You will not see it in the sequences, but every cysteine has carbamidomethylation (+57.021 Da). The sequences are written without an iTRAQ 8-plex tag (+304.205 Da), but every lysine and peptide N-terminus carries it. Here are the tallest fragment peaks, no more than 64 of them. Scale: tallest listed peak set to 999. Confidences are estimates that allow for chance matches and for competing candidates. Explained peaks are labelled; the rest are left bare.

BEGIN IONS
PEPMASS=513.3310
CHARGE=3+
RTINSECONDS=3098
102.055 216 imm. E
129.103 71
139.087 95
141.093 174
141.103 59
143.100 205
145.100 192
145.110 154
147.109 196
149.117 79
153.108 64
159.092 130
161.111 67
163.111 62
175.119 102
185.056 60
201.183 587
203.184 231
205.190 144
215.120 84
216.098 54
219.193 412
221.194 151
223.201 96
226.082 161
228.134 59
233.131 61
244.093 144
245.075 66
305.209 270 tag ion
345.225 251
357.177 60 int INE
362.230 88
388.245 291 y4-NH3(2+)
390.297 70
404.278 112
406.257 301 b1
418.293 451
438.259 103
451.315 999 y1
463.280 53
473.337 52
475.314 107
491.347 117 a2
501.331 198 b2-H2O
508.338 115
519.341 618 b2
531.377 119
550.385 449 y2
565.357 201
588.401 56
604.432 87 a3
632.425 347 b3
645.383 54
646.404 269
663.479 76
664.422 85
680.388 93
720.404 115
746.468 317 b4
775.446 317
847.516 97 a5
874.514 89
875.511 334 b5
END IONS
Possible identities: {"TLINELVK": "99%"}
Precursor mass error: +0.7 ppm; Intensity explained: 41%; From protein: Cytoplasmic dynein 1 heavy chain 1 (DYNC1H1, Q14204); Location: 4450-4457; Protein's organism: Homo sapiens; Observed mass: 1536.971 Da; Order taken from the database: none

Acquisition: In terms of species, the sample is from Homo sapiens. Experimental condition: material: uterosacral ligament connective tissue. Protease: trypsin. Mass spectrometer used: Q Exactive.